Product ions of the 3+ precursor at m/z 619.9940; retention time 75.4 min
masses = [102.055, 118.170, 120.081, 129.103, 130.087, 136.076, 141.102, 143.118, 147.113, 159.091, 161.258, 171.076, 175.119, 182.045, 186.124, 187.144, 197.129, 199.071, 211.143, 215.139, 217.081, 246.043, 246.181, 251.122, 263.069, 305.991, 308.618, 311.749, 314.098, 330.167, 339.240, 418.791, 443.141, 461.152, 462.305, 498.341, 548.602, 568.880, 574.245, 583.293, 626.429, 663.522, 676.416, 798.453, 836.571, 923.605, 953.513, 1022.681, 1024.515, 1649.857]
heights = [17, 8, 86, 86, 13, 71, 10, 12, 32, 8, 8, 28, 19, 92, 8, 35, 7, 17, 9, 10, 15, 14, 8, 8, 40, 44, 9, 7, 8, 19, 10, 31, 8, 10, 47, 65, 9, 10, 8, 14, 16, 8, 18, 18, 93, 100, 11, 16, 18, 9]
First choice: DM(ox)DESELVSPLKPIIR 0.99
Bond coverage: 8 of 15
Ion assignments: 102.055 = immonium E; 175.119 = y(1); 199.071 = b(2)-CH4SO; 263.069 = b(2); 314.098 = b(3)-CH4SO; 330.167 = int SEL; 339.240 = int PLK; 418.791 = y(7) 2+; 443.141 = b(4)-CH4SO; 461.152 = int DESE; 462.305 = y(8) 2+; 498.341 = y(4); 626.429 = y(5); 676.416 = y(12) 2+; 798.453 = y(14) 2+; 836.571 = y(7); 923.605 = y(8); 1022.681 = y(9)

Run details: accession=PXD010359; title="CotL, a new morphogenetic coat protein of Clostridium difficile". The sample derives from Clostridioides difficile 630. Sample conditions: strain: 630; material: spores; extract: total spore proteins, urea 8 M. Cleavage enzyme: trypsin. Data were collected with HCD fragmentation on Q Exactive HF.